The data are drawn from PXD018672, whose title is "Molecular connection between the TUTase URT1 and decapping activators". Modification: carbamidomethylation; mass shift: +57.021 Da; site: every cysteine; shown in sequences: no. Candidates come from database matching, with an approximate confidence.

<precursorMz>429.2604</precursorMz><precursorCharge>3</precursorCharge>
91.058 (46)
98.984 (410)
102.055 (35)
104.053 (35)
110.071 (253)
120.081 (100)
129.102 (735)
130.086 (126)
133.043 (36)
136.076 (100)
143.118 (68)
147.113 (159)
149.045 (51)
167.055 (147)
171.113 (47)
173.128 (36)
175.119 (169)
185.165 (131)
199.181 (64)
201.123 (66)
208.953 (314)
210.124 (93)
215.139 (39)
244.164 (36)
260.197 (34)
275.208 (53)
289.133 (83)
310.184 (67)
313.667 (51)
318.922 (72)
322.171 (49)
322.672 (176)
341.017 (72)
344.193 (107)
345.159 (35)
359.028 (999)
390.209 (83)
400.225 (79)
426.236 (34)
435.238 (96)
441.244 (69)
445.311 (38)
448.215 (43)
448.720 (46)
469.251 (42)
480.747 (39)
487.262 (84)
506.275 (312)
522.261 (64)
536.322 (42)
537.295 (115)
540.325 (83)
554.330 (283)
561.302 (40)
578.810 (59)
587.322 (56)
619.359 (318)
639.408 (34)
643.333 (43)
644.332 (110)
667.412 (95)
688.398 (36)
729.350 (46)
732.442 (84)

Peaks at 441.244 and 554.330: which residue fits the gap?
Peak-to-peak difference 113.086; matches leucine or isoleucine (L/I), residue mass 113.084.

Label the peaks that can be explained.
129.102 is y1-H2O | 130.086 is y1-NH3 | 133.043 is imm C(cam) | 147.113 is y1 | 275.208 is y2 | 310.184 is y5^2+ | 344.193 is b4 | 345.159 is int. IAC | 435.238 is y3 | 441.244 is b5 | 506.275 is y4 | 536.322 is b6-H2O | 554.330 is b6 | 619.359 is y5 | 667.412 is b7 | 732.442 is y6

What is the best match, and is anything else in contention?
KSAGPLIIACKK
Conf.: very high

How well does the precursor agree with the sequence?
Theoretical m/z 429.2602; mass error +0.5 ppm.

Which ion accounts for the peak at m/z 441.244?
m/z 441.244 represents b5, namely the first 5 residues (KSAGP), charge 1+.

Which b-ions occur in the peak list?
b4, b5, b6 and b7.